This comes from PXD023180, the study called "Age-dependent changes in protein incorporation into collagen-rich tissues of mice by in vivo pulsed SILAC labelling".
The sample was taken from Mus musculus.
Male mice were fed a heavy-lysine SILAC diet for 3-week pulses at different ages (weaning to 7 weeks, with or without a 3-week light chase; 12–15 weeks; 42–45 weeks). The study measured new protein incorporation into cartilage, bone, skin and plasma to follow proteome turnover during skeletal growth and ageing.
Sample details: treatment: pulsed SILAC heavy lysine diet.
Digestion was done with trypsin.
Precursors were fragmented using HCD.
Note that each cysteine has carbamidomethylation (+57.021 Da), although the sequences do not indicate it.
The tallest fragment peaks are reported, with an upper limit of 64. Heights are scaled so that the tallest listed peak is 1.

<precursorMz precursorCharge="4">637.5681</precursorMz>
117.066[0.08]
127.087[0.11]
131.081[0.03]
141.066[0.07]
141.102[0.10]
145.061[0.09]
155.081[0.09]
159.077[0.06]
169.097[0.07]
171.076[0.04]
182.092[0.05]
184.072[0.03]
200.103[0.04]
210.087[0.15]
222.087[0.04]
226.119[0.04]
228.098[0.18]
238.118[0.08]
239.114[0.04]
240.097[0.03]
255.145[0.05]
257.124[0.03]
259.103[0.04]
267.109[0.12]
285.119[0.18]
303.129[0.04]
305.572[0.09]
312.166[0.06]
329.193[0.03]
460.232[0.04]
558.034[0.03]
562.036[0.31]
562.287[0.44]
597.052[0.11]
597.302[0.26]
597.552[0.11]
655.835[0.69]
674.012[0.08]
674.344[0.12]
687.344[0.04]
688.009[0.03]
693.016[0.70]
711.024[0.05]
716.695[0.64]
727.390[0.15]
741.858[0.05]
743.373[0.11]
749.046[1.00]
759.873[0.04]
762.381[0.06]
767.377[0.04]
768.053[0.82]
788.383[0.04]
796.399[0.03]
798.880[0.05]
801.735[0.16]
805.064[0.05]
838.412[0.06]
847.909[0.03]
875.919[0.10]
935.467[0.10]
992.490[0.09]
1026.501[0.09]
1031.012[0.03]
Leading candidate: GSTGPAGIRGPNGDAGRP(ox)GEPGLMGPR
Match confidence: low
Other contenders: GSTGPAGIRGPNGDAGRPGEPGLM(ox)GPR - very low; GSTGPAGIRGPNGDAGRPGEP(ox)GLMGPR - very low
Taxon: Mus musculus
Precursor neutral mass: 2546.243 Da
What each peak is, taking the likeliest candidate: [(749.05, "y23³⁺"), (768.05, "y24³⁺"), (693.02, "y21³⁺"), (655.84, "y13²⁺"), (716.70, "y22³⁺"), (228.10, "b3-H2O"), (285.12, "b4-H2O"), (801.74, "y25³⁺"), (727.39, "y7"), (674.34, "y20³⁺ 13C"), (127.09, "int(GP-CO)"), (875.92, "y18²⁺"), (141.10, "int(PA-CO)"), (155.08, "int(GP)"), (145.06, "b2"), (1026.50, "y10"), (674.01, "y20³⁺"), (117.07, "a2"), (169.10, "int(PA)"), (141.07, "int(TG-H2O)"), (159.08, "int(TG)"), (312.17, "y3-NH3"), (798.88, "y16²⁺"), (741.86, "y15²⁺"), (255.15, "y2-NH3"), (226.12, "int(GPA)"), (303.13, "b4"), (171.08, "int(P(ox)G)"), (460.23, "y4"), (329.19, "y3"), (131.08, "int(TG-CO)")]